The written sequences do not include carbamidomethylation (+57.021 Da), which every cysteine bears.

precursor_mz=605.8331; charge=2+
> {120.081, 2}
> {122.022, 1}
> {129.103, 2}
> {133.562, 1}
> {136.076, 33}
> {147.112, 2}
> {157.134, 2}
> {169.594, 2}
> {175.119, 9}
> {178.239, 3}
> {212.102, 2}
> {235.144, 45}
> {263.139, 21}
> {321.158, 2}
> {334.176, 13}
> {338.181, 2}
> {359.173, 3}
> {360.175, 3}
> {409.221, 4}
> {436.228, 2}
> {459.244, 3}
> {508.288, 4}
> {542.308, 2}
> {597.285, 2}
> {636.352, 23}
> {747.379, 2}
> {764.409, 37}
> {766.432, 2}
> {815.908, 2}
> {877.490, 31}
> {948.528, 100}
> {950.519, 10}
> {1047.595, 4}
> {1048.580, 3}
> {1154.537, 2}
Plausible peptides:
* YVALQQVAYR (confidence 0.99)
Elemental formula: C56H87N15O15; Mass error: +0.9 ppm; Matched intensity: 86%; Bonds covered: 9 of 9; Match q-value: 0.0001; Organism: Trichoplusia ni; Order not fixed by the main ion series: none
Annotation:
mz,ion
948.528,y8+
235.144,a2+
764.409,y6+
136.076,imm(Y)
877.490,y7+
636.352,y5+
263.139,b2+
334.176,b3+
175.119,y1+
508.288,y4+
409.221,y3+
1047.595,y9+
338.181,y2+
747.379,y6-NH3+
321.158,y2-NH3+

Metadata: The study's record names Spodoptera frugiperda and Trichoplusia ni. Experimental condition: strain: High Five; material: cells; extract: tryptic peptides, high pH reversed-phase prefractionated; method: MaxQuant Andromeda peak list, HCD FTMS. Proteolytic enzyme: trypsin. Charge deconvolution was applied to those fragments whose charge was readable.